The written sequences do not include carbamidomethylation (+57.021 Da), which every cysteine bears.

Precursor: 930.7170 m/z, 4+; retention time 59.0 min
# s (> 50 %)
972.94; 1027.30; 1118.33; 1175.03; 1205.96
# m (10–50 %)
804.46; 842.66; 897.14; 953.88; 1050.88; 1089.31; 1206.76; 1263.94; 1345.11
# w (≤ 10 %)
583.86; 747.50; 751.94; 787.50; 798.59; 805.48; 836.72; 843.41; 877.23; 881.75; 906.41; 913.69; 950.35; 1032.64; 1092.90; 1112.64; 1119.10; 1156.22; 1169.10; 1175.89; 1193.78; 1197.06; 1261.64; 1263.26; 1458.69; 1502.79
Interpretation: VVGISDAYGGLYDPEGLDIDYLLDRRDSFGTVTK
Chance of being right: 90%
Elemental formula: C166H255N41O56 | Precursor mass error: +0.6 ppm | Share of listed intensity explained: 78% | Bond coverage: 12 of 33 | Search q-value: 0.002 | Species: Bacillus subtilis | Precursor neutral mass: 3718.839 Da | Residues the ladder does not order: G3-I4, G10-L11, P14-E15, G16-D24, R25-K34
Ions assigned: 1118.33 -> y30+++; 972.94 -> y26+++; 1175.03 -> y32+++; 1027.30 -> y27+++; 1205.96 -> y21++; 804.46 -> y21+++; 897.14 -> y23+++; 1050.88 -> y28+++; 1089.31 -> y29+++; 953.88 -> y25+++; 1345.11 -> y23++; 842.66 -> y22+++; 1263.26 -> y22++; 787.50 -> b8-H2O; 1032.64 -> b11; 583.86 -> y10++; 1092.90 -> y19++

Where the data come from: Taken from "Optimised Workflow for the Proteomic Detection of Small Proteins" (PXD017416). Organism(s): Bacillus subtilis subsp. subtilis str. 168. The sample: strain: 168 trp+; material: cells (intracellular proteins); extract: Lys-C digest; method: LTQ Orbitrap Elite, CID. MS/MS fragmentation: CID. MS2 resolution: low (0.5 m/z tolerance).